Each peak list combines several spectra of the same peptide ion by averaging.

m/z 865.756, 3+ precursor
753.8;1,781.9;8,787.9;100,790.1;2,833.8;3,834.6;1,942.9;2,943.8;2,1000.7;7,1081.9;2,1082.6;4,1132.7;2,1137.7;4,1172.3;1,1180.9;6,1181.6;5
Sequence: AYPTYDFAC[Carbamidomethyl]PIVDSLEGVTHALR, 90%
Modifications: carbamidomethylation on C9
Chemical formula: C117H175N29O36S
Matched intensity: 87%
Bonds covered: 5 of 22
Protein: Probable glutamate--tRNA ligase, cytoplasmic (gus1, O13775)
Position in protein: 382-404
Order not fixed by the main ion series: A1-Y2, T4-Y5, D6-A8, C9-D13, S14-R23
Peak annotations:
  781.9 y21-H2O+++
  787.9 y21+++
  833.8 y15++
  1000.7 y18++
  1082.6 y10
  1132.7 y20++
  1180.9 y21++

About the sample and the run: Species of origin: Schizosaccharomyces pombe. Note that fragmentation was by CID. Fragments were measured at unit resolution, so match them within 0.5 m/z.